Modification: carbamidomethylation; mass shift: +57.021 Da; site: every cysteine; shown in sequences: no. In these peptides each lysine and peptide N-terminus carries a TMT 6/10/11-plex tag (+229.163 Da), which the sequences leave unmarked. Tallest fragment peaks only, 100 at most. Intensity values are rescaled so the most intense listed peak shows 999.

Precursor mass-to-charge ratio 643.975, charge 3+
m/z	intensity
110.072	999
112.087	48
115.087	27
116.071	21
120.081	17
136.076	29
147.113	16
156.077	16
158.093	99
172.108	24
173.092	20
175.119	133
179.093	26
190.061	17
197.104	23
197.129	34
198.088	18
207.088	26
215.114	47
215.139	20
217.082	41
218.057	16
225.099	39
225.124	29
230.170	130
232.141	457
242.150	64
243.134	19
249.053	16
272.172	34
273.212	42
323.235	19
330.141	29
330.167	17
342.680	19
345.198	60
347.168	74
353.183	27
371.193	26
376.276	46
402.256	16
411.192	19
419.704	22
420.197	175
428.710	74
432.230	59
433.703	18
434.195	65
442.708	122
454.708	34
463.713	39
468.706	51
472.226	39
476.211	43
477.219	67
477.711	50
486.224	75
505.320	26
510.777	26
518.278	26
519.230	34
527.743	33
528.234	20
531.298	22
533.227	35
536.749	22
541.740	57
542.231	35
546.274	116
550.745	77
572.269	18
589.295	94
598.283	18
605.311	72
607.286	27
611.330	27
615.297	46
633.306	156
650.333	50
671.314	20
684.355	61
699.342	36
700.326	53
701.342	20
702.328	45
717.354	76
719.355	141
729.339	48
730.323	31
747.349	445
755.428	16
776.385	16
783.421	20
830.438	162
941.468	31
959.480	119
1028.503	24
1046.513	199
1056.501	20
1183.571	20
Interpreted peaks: 175.119 -> y1 +R | 232.141 -> y2 +G | 347.168 -> y3 +D | 476.211 -> y4 +E | 589.295 -> y5 +L | 717.354 -> y6 +Q | 830.438 -> y7 +L | 959.480 -> y8 +E | 1046.513 -> y9 +S | 1183.571 -> y10 +H | 345.198 -> b1 +D | 432.230 -> b2 +S | 546.274 -> b3 +N | 633.306 -> b4 +S | 747.349 -> b5 +N | 442.708 -> b6²⁺ +H | 486.224 -> b7²⁺ +S | 550.745 -> b8²⁺ +E | 607.286 -> b9²⁺ +L | 671.314 -> b10²⁺ +Q | 158.093 -> y1-NH3 | 215.114 -> y2-NH3 | 330.141 -> y3-NH3 | 572.269 -> y5-NH3 | 699.342 -> y6-H2O | 700.326 -> y6-NH3 | 941.468 -> y8-H2O | 1028.503 -> y9-H2O | 615.297 -> b4-H2O | 729.339 -> b5-H2O | 730.323 -> b5-NH3 | 433.703 -> b6-H2O²⁺ | 434.195 -> b6-NH3²⁺ | 477.219 -> b7-H2O²⁺ | 477.711 -> b7-NH3²⁺ | 541.740 -> b8-H2O²⁺ | 542.231 -> b8-NH3²⁺ | 598.283 -> b9-H2O²⁺ | 518.278 -> a3 | 605.311 -> a4 | 719.355 -> a5 | 197.104 -> int HS-CO | 207.088 -> int HS-H2O | 215.139 -> int EL-CO | 217.082 -> int SE | 225.099 -> int HS | 225.124 -> int EL-H2O | 242.150 -> int LQ | 243.134 -> int EL | 330.167 -> int SEL | 353.183 -> int ELQ-H2O | 371.193 -> int ELQ | 110.072 -> immonium H | 112.087 -> immonium R-NH3 | 230.170 -> cleaved tag
Leading candidate: DSNSNHSELQLEDGR
Conf.: 99%
Not ruled out: n/a
Formula: C74[13C]4H125N24[15N]O32 | Theoretical neutral mass: 1928.9027 Da | Cleavages seen: 14 of 14 | Organism: Drosophila melanogaster | Precursor neutral mass: 1928.903 Da | Order not fixed by the main ion series: none

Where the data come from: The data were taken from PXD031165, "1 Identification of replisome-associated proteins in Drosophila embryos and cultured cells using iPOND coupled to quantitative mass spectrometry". Sample: Drosophila melanogaster. Sample conditions: extract: iPOND streptavidin pull-down of EdU-labelled nascent chromatin; multiplexed conditions: EdU pulse and thymidine chase replicates. The proteins were cleaved with trypsin. The peptide ions were fragmented by HCD.